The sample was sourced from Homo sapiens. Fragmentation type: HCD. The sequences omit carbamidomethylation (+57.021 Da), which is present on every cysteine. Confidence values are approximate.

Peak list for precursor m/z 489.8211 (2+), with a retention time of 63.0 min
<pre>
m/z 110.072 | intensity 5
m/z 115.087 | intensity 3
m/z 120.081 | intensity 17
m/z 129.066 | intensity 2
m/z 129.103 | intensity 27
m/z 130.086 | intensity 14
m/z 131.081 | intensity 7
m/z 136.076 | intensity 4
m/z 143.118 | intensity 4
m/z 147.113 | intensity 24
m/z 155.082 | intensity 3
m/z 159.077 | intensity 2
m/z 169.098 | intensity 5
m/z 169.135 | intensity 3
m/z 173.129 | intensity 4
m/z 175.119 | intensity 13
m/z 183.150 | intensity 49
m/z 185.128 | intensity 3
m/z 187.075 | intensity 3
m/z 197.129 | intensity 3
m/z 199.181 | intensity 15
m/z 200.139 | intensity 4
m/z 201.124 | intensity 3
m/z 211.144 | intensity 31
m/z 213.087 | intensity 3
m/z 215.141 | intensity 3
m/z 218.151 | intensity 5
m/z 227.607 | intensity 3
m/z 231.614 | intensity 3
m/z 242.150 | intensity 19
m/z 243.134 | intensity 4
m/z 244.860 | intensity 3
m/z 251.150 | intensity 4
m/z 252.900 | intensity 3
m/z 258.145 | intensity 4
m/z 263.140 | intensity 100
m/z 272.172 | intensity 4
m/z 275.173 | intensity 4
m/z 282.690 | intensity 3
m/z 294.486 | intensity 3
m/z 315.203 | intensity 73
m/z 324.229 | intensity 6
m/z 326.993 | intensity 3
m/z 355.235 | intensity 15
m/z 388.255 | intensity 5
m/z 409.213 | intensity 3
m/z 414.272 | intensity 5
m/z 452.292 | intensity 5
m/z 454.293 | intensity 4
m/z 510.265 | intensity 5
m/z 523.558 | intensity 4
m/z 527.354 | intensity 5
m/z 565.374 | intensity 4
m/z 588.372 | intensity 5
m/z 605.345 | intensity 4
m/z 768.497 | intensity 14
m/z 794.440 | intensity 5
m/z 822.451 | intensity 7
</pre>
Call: PLLQLVPAK
Estimated confidence: almost certain
Mods: none
Calculated monoisotopic mass: 977.6274 Da
Protein match: SIGLEC family-like protein 1 (SIGLECL1, Q8N7X8)
Residues: 3-11
Protein's organism: Homo sapiens
Precursor neutral mass: 977.628 Da
Peak labels: 129.103 is y1-H2O | 130.086 is y1-NH3 | 147.113 is y1 | 169.098 is int. PA | 169.135 is int. VP-CO | 183.150 is a2 | 197.129 is int. VP | 200.139 is y2-H2O | 201.124 is y2-NH3 | 211.144 is b2 | 218.151 is y2 | 242.150 is int. LQ | 315.203 is y3 | 324.229 is b3 | 355.235 is int. LLQ | 414.272 is y4 | 452.292 is b4 | 527.354 is y5 | 565.374 is b5 | 768.497 is y7